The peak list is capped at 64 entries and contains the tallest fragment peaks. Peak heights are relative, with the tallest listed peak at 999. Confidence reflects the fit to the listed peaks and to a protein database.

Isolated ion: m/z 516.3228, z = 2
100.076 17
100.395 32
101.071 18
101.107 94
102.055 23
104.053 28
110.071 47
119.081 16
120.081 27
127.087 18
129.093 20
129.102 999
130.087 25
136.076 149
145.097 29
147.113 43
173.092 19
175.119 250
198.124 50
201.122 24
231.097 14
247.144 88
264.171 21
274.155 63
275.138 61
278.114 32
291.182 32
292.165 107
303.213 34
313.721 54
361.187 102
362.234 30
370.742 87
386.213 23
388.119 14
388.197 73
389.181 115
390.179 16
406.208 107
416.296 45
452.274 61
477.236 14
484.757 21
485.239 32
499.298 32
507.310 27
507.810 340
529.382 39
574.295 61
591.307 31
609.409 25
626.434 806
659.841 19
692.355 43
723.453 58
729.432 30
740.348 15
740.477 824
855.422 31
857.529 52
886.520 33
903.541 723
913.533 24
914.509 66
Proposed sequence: KYNPILKR, 99%
Mods: none
Intensity explained: 66%
Observed mass: 1030.631 Da
Residues the ladder does not order: none
Fragment ions:
  175.119 y1
  303.213 y2
  416.296 y3
  529.382 y4
  626.434 y5
  313.721 y5(2+)
  740.477 y6
  370.742 y6(2+)
  903.541 y7
  452.274 y7(2+)
  292.165 b2
  406.208 b3
  729.432 b6
  857.529 b7
  609.409 y5-NH3
  723.453 y6-NH3
  886.520 y7-NH3
  274.155 b2-H2O
  275.138 b2-NH3
  388.197 b3-H2O
  389.181 b3-NH3
  101.107 a1
  264.171 a2
  507.810 parent-NH3(2+)
  278.114 int(YN)
  136.076 imm Y

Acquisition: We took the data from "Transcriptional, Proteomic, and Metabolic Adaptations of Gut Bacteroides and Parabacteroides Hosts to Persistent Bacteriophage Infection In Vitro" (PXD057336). Proteins were proteolysed with trypsin. Instrument: Orbitrap Exploris 480 (fragmentation by HCD).